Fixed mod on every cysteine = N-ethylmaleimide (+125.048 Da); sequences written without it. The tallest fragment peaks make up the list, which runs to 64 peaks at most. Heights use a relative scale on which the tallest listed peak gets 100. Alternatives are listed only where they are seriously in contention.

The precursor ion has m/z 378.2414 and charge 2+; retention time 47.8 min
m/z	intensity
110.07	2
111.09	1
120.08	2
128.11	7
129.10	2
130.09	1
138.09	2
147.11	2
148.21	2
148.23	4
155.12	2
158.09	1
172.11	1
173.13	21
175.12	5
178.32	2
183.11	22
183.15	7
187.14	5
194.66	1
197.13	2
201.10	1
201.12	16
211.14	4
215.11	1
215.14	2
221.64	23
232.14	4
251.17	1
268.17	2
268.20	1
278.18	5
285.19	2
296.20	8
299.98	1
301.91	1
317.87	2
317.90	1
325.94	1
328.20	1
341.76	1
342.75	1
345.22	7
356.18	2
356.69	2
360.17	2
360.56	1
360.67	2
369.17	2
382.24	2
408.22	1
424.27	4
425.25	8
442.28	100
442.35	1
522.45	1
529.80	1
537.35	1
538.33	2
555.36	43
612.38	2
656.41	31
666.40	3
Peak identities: 442.28 [y4]; 555.36 [y5]; 656.41 [y6]; 221.64 [y4²⁺]; 183.11 [b2-H2O]; 173.13 [a2]; 201.12 [b2]; 425.25 [y4-NH3]; 296.20 [b3-H2O]; 345.22 [y3]; 183.15 [int. LP-CO]; 175.12 [y1]; 187.14 [int. TL-CO]; 278.18 [y5²⁺]; 211.14 [int. LP]; 232.14 [y2]; 424.27 [y4-H2O]; 215.14 [int. TL]; 538.33 [y5-NH3]; 197.13 [int. TL-H2O]; 215.11 [y2-NH3]; 158.09 [y1-NH3]; 328.20 [y3-NH3]
Assignment: VTLPLGR, 0.99
Modified residues: none; Theoretical neutral mass: 754.4701 Da; Mass error: -2.5 ppm; Bonds covered: 6 of 6; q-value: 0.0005; Precursor neutral mass: 754.468 Da

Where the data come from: Organisms in this study: Yarrowia lipolytica and Rhodotorula toruloides. Sample details: strain: IFO0880; material: cells; method: label-free data-dependent acquisition, Orbitrap Fusion Lumos. Proteins were digested with trypsin. The spectra were recorded with HCD fragmentation.